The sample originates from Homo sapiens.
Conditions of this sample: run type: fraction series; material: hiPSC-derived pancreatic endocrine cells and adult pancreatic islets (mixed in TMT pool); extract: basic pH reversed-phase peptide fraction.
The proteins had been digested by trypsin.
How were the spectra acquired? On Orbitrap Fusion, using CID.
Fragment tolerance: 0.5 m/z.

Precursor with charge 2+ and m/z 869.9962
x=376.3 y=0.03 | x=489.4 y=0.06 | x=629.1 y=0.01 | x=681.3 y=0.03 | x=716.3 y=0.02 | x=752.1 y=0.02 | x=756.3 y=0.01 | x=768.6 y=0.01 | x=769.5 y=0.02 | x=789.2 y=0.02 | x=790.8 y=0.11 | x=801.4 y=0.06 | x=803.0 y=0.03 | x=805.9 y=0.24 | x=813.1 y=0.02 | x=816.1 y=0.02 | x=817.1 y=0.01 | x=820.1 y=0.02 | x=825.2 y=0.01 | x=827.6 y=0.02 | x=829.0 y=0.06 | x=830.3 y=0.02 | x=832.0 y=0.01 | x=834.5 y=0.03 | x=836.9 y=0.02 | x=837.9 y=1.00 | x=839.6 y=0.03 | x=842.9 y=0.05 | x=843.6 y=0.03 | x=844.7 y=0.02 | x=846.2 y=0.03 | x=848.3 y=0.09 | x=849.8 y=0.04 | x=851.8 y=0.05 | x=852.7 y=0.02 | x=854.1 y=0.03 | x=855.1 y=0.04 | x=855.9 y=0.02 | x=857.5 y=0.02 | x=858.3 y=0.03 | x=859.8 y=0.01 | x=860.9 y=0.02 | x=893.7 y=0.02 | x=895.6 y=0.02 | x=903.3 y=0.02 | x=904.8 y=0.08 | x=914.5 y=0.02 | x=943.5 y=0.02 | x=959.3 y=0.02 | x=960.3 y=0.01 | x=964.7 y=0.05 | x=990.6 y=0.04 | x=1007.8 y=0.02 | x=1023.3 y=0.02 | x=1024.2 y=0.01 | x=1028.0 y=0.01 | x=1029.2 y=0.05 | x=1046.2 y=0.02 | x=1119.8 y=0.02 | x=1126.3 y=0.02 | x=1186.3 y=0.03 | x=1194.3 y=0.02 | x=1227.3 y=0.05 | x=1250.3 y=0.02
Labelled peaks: y1 at 376.3 | y2 at 489.4
Best hit: (+229.16)-LM(+15.99)LISM(+15.99)ANDLK(+229.16), good
Mods: a TMT 6/10/11-plex tag on the N-terminus, oxidation on M2, oxidation on M6 and a TMT 6/10/11-plex tag on K11; Calculated mass: 1737.9775 Da; Precursor mass error: +0.2 ppm; Intensity explained: 3%; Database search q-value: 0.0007; Protein's organism: Homo sapiens; Measured neutral mass: 1737.978 Da; Residues the ladder does not order: L1-D9